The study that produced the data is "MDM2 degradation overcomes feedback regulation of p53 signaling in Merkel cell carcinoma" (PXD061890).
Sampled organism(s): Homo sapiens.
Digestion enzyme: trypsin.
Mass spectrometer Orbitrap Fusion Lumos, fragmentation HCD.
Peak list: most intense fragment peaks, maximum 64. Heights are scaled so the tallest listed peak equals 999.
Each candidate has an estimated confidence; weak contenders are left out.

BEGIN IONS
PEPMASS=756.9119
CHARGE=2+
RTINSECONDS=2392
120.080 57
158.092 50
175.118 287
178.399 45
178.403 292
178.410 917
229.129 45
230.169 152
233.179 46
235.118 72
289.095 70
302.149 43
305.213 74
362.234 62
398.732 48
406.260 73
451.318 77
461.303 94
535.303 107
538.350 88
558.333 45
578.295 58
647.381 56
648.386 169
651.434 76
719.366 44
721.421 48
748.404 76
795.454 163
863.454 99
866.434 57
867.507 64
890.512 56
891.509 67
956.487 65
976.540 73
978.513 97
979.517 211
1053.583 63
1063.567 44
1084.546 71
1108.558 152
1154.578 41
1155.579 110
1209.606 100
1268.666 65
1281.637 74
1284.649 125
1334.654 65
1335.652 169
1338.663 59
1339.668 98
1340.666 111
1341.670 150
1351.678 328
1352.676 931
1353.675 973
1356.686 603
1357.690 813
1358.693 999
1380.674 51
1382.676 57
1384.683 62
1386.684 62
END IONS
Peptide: [TMTpro]-TELFC[Carbamidomethyl]QALAR
Match probability: 90%
PTMs: a TMTpro tag on the N-terminus and carbamidomethylation on C5
Calculated mass: 1511.8091 Da
Backbone bonds with an ion: 7 of 9
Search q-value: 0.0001
Taxon: Homo sapiens
Fragment assignments:
175.12 y1
648.39 b3
795.45 b4
535.30 b2
978.51 y8
305.21 cleaved tag
406.26 b1
120.08 immonium F
158.09 y1-17
229.13 y2-17
558.33 y5
1154.58 b7
Another precursor seems to contribute: [TMTpro]-GVWSELSK[TMTpro] (2+), giving y1 451.32, b2 461.30, y2 538.35, b3 647.38, y3 651.43, b5 863.45, y5 867.51, b6 976.54, y6 1053.58, b7 1063.57